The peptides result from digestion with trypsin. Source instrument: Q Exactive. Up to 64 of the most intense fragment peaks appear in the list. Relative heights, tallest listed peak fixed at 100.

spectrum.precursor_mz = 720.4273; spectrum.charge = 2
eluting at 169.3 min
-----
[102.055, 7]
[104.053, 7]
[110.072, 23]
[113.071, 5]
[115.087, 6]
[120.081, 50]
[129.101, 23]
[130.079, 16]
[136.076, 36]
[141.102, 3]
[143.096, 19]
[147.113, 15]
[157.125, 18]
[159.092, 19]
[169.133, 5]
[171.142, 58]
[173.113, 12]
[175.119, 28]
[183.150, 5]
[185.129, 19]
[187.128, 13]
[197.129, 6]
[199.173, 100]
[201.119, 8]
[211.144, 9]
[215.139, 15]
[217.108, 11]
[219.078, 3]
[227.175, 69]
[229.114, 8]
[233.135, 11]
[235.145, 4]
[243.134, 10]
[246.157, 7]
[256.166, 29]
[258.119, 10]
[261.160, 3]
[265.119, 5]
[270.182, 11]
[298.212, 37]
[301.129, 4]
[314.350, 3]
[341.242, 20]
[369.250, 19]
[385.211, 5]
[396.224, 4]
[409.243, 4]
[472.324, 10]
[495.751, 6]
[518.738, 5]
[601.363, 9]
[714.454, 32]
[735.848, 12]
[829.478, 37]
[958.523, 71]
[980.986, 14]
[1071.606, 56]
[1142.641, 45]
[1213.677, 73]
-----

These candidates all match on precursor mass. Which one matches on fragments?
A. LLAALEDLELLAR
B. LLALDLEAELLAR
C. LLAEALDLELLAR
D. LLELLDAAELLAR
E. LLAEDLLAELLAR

A, that is, LLAALEDLELLAR. Matched fragment ions of the b and y series: 13 for A, 8 for B, 10 for C, 6 for D and 8 for E.

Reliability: 99%
Fragment matches: [(102.055, "imm. E"), (175.119, "y(1)"), (185.129, "LA internal"), (215.139, "LE-CO internal"), (227.175, "b(2)"), (243.134, "LE internal"), (246.157, "y(2)"), (256.166, "LAA internal"), (298.212, "b(3)"), (369.250, "b(4)"), (385.211, "AALE internal"), (472.324, "y(4)"), (601.363, "y(5)"), (714.454, "y(6)"), (829.478, "y(7)"), (958.523, "y(8)"), (1071.606, "y(9)"), (1142.641, "y(10)"), (1213.677, "y(11)")]